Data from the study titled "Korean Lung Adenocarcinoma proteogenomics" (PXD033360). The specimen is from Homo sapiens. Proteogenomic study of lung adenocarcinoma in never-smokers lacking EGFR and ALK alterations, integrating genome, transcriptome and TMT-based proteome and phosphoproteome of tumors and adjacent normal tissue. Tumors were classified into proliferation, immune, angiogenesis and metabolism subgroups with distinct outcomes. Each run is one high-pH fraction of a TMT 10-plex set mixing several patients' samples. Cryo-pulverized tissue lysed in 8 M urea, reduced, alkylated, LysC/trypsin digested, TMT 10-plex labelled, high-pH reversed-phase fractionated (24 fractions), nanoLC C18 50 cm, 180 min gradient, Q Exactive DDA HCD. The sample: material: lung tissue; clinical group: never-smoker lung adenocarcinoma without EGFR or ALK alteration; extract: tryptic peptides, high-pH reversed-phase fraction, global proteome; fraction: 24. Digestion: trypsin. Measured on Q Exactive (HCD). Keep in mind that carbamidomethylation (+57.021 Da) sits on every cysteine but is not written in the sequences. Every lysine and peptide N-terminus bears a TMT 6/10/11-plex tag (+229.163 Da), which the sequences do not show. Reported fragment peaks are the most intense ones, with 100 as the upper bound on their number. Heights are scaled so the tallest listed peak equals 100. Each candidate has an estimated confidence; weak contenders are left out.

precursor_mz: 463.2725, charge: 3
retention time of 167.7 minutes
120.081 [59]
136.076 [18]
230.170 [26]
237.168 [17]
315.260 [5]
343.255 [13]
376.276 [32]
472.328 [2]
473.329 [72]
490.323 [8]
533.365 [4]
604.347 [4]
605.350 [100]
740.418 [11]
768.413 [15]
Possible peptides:
- LFDYFPK - 99%
Chemical formula: C64[13C]8H104N10[15N]2O15
Monoisotopic mass: 1386.7953 Da
Precursor error: +0.3 ppm
Explained intensity: 97%
Bonds covered: 6 of 6
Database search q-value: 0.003
Neutral mass: 1386.796 Da
Order not shown by the fragments: none
Peaks accounted for:
120.081: F immonium
136.076: Y immonium
230.170: intact tag
237.168: y2²⁺
315.260: a1
343.255: b1
376.276: y1
473.329: y2
490.323: b2
605.350: b3
740.418: a4
768.413: b4